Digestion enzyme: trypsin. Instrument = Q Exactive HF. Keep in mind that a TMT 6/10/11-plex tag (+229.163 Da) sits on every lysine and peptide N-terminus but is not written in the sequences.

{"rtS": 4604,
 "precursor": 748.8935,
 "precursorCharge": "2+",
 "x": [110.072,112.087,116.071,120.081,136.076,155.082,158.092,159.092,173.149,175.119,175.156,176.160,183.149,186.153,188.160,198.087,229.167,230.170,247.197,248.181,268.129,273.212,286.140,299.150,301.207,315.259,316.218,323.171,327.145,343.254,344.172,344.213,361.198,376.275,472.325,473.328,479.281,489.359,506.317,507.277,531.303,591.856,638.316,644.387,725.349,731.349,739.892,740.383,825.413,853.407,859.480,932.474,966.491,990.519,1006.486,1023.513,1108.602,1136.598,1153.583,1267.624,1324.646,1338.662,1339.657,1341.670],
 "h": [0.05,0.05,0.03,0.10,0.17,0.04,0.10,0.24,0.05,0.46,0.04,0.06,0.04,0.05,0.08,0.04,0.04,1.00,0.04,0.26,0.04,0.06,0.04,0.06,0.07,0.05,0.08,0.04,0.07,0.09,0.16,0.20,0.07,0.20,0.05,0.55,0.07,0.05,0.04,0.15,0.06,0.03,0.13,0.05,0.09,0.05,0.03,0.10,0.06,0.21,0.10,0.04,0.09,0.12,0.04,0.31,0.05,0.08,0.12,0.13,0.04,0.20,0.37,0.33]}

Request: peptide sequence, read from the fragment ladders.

The precursor has m/z 748.8935 and charge 2+, which gives a neutral mass of 1495.772 Da.

We read the y series from the C-terminus, starting from water plus a proton (19.018):
y1 175.119: +156.101 = R
y2 361.198: +186.079 = W
y4 531.303: +170.105 = perhaps A + V, or G + L/I (order unknown)
y5 644.387: +113.084 = L/I
y7 859.480: +215.093 = perhaps N + T, or Q + S (order unknown)
y8 990.519: +131.039 = M
y9 1153.583: +163.064 = Y
Subtracting the last y ion from MH+: 343.20 = N with the terminal +229.16

b series, N-terminal end first, starting from the mass of a proton (1.007):
b1 344.213: +343.206 = N with the terminal +229.16
b2 507.277: +163.064 = Y
b3 638.316: +131.039 = M
b4 725.349: +87.033 = S
b5 853.407: +128.058 = Q
b6 966.491: +113.084 = L/I
b7 1023.513: +57.022 = G
b8 1136.598: +113.085 = L/I
From the last b ion to the whole peptide (MH+, less water): 342.17 = perhaps R + W (order unknown)

The matched peptide is NYMSQLGIWR, calculated mass 1495.781 Da. The ladders do not distinguish L from I.

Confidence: near certain
Identified fragments: y1 +R = 175.119; y2 +W = 361.198; y4 +GI = 531.303; y5 +L = 644.387; y7 +SQ = 859.480; y8 +M = 990.519; y9 +Y = 1153.583; b1 +N = 344.213; b2 +Y = 507.277; b3 +M = 638.316; b4 +S = 725.349; b5 +Q = 853.407; b6 +L = 966.491; b7 +G = 1023.513; b8 +I = 1136.598; y1-NH3 = 158.092; y2-NH3 = 344.172; b7-NH3 = 1006.486; a1 = 316.218; a2 = 479.281; a5 = 825.413; a8 = 1108.602; precursor-H2O++ = 739.892; precursor-NH3++ = 740.383; imm R-NH3 = 112.087; imm Y = 136.076; imm W = 159.092; cleaved tag = 230.170